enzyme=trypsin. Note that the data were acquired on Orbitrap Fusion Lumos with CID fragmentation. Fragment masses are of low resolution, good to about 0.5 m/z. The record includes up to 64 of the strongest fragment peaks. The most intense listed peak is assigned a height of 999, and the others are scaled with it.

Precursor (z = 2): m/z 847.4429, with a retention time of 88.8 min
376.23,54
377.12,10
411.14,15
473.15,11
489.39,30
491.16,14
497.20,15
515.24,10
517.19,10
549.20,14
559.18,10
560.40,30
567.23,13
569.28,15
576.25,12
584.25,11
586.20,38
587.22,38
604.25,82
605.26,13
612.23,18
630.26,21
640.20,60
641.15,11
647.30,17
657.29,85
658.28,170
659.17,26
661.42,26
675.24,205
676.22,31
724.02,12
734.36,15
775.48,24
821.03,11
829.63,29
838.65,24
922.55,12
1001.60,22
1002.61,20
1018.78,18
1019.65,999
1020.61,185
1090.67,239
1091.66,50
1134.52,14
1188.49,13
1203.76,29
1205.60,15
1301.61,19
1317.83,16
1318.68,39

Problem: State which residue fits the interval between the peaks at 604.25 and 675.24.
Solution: Peak-to-peak difference 70.99; matches alanine (A), residue mass 71.04.

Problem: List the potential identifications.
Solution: SC[+57.0215]ENLAPFNTALK[+229.1629]
Est. probability: 99%
Could also be: nothing close

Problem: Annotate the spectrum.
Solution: y1 at 376.23 | y2 at 489.39 | y3 at 560.40 | b5-H2O at 586.20 | b5 at 604.25 | b5 13C at 605.26 | b6-H2O at 657.29 | b6-NH3 at 658.28 | b6-NH3 13C at 659.17 | y4 at 661.42 | b6 at 675.24 | b6 13C at 676.22 | y5 at 775.48 | p-H2O²⁺ at 838.65 | y7-H2O at 1001.60 | y7 at 1019.65 | y7 13C at 1020.61 | y8 at 1090.67 | y8 13C at 1091.66 | b10 at 1134.52 | y9 at 1203.76 | b12 at 1318.68

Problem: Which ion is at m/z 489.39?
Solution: At m/z 489.39: y2, corresponding to the last 2 residues (LK), charge 1+.

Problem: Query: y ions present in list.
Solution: y1, y2, y3, y4, y5, y7, y8 and y9.